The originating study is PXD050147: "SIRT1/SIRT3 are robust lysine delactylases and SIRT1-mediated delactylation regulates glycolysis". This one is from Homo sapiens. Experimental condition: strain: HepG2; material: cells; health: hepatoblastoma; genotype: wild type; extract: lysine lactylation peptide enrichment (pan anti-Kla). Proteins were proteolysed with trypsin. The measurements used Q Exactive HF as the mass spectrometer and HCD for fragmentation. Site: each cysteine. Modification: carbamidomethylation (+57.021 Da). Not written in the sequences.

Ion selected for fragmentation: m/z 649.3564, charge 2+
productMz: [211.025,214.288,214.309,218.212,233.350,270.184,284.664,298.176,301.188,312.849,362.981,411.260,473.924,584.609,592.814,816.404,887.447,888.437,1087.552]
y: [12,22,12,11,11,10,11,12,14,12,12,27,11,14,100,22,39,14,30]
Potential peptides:
#1 LPK[Lactyl]ADVDVSGPK (40%)
Peak identities: 270.184 (internal PK[Lactyl]-CO), 298.176 (internal PK[Lactyl]), 301.188 (y3), 411.260 (b3), 592.814 (y11++), 816.404 (y8), 887.447 (y9), 1087.552 (y10)